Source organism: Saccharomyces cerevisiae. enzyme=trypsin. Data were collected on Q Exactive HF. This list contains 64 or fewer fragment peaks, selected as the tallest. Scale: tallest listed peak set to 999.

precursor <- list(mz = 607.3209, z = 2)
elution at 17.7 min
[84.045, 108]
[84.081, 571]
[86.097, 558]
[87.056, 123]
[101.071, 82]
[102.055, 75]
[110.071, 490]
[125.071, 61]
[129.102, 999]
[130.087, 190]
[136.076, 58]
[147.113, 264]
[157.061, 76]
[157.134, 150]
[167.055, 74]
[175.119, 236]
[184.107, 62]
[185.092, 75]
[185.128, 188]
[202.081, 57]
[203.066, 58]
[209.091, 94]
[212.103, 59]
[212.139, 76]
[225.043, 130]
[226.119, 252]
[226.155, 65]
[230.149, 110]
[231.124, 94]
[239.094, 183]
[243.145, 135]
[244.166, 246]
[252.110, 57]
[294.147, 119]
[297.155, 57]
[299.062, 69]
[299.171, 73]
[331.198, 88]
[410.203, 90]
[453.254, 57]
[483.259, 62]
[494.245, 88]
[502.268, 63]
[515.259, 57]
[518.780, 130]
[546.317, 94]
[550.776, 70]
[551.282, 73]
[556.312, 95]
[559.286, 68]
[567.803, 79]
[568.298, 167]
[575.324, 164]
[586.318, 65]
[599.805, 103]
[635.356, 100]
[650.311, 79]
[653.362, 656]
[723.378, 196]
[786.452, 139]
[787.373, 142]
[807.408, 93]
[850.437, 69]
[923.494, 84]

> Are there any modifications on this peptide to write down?
Yes. To report: oxidation on M9.

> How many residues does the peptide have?
It contains 10 residues.

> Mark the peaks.
147.113: y1 +K, 294.147: y2 +M[+15.9949], 650.311: y5 +NEL, 787.373: y6 +H, 515.259: y8²⁺ +NK, 550.776: y9²⁺ +A, 185.128: b2 +IA, 299.171: b3 +N, 807.408: b7, 129.102: y1-H2O, 130.087: y1-NH3, 230.149: y2-CH4SO, 586.318: y5-CH4SO, 723.378: y6-CH4SO, 483.259: y8-CH4SO²⁺, 518.780: y9-CH4SO²⁺, 546.317: b5-H2O, 157.134: a2, 575.324: parent-CH4SO²⁺, 494.245: int NKHN, 84.045: immonium E-H2O, 84.081: immonium K-NH3, 86.097: immonium L/I, 87.056: immonium N, 102.055: immonium E, 110.071: immonium H, 551.282: y9²⁺ 13C

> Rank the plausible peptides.
IANKHNELM[+15.9949]K
Match confidence: high

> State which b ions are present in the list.
b2, b3 and b7.

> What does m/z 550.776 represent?
The peak at m/z 550.776 comes from y9²⁺, that is, the last 9 residues (ANKHNELMK), charge 2+.

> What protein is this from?
GTPase-activating protein BEM2/IPL2 (BEM2, P39960), residues 552 to 561.

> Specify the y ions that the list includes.
y1, y2, y5, y6, y8 and y9.